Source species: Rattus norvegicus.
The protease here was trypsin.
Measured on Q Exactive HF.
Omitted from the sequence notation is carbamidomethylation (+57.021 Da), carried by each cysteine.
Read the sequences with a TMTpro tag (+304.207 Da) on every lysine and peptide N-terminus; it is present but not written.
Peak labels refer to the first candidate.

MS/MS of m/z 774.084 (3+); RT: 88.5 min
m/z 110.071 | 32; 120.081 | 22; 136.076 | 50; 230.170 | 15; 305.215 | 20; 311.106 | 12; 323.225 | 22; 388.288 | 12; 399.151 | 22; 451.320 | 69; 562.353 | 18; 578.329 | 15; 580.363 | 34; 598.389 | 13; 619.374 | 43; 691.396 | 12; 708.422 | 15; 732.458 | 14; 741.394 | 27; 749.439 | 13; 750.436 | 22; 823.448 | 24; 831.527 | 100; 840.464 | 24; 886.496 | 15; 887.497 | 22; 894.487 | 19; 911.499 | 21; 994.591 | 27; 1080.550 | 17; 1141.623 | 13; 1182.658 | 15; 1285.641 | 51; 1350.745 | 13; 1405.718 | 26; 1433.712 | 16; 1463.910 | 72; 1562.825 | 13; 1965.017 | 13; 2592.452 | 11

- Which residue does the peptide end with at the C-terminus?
  K (lysine).

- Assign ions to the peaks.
  451.32: y1+ +K; 580.36: y2+ +E; 708.42: y3+ +Q; 823.45: y4+ +D; 894.49: y5+ +A; 1080.55: y7+ +DA; 619.37: b4+; 732.46: b5+ +I; 831.53: b6+ +V; 994.59: b7+ +Y; 1141.62: b8+ +M[Oxidation]; 562.35: y2-H2O+; 691.40: y3-NH3+; 311.11: internal YM[Oxidation]; 136.08: Y immonium; 305.22: whole tag

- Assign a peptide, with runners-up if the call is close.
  {"GVSAIVYM[Oxidation]VDAADQEK": "almost certain"}